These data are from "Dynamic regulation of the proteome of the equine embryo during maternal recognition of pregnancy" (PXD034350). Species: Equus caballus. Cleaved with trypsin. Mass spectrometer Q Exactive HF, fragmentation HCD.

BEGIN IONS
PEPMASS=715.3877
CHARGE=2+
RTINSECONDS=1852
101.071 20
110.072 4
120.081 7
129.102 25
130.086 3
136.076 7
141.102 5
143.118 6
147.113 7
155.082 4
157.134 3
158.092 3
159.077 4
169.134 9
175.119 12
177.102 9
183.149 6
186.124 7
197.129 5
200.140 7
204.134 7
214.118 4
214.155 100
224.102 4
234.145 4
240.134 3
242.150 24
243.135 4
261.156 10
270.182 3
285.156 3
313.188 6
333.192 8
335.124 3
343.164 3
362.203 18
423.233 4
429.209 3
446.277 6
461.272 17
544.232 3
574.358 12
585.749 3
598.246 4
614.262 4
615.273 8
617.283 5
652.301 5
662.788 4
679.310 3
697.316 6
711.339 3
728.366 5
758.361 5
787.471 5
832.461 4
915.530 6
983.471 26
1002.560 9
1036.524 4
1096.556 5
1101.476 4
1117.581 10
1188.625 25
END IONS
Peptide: [+57.0215]-AIADSGANVIVTGGK - 70%
Observed mass: 1428.761 Da
Labelled peaks:
mz,ion
101.071,a1+
129.102,y1-H2O+
130.086,y1-NH3+
147.113,y1+
159.077,int(TG)
186.124,y2-H2O+
204.134,y2+
214.118,int(NV)
214.155,a2+
242.150,b2+
261.156,y3+
285.156,int(ANV)
313.188,b3+
362.203,y4+
461.272,y5+
574.358,y6+
787.471,y8+
915.530,y10+
1002.560,y11+
1117.581,y12+
1188.625,y13+